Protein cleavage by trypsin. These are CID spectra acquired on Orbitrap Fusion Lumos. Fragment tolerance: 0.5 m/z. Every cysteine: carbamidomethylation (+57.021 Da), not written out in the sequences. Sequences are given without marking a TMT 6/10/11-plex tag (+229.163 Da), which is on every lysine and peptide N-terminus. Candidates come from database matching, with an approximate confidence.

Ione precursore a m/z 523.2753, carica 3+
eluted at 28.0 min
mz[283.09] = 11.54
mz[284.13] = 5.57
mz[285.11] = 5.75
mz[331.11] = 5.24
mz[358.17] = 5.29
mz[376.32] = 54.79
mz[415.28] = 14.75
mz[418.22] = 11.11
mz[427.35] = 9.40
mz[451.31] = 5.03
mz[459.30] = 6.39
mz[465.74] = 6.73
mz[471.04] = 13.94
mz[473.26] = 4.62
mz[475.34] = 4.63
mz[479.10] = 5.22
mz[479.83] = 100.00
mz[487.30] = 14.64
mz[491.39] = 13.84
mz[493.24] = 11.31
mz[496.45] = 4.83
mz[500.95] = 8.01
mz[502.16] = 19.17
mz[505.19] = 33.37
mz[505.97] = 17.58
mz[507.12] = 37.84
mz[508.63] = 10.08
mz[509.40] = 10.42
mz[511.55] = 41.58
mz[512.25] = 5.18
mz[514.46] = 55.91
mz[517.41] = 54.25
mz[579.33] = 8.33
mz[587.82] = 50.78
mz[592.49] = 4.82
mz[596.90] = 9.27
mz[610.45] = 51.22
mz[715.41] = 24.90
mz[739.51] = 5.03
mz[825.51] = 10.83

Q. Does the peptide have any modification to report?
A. None.

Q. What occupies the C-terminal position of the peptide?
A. Lysine (K).

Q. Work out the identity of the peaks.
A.
479.83	b7^2
514.46	b8-H2O^2
376.32	y1
517.41	p-H2O^3
610.45	y3
587.82	b9-H2O^2
715.41	b5
415.28	b6^2
471.04	b7-H2O^2
491.39	y6^2
418.22	y5-H2O^2
427.35	y5^2
596.90	b9^2 or y9-H2O^2
512.25	b3-H2O
739.51	y4
592.49	y3-H2O
473.26	b2

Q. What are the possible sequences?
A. QDGGQNESFK (very high, 99%)